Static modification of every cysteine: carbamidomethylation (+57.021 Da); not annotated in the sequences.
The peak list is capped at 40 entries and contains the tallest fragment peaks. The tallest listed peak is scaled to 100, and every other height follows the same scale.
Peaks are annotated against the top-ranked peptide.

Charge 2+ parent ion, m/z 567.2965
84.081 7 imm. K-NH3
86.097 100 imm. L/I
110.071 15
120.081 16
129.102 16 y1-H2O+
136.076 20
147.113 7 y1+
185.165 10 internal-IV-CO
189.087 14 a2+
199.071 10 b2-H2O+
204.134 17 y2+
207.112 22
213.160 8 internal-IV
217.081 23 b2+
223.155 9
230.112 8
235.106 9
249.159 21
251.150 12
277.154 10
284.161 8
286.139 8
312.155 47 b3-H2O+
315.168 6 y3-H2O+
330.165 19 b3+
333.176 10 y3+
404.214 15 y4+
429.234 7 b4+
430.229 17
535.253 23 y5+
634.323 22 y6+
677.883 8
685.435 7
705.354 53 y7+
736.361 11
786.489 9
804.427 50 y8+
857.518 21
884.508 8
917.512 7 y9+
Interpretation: DTIVAVMAEGK
Match confidence: 99%
Elemental formula: C48H84N12O17S
Mass error: -1.2 ppm
Residues the ladder does not order: D1-T2

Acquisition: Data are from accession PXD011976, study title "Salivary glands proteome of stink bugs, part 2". Species: Nezara viridula. Salivary gland proteomes of two phytophagous stink bugs, the invasive brown marmorated stink bug and the native southern green stink bug, were characterised by LC-MS/MS to compare salivary protein functions relevant to plant-insect interactions. This part of the dataset holds the southern green stink bug sample. Protein cleavage by trypsin. Measured on Q Exactive Plus.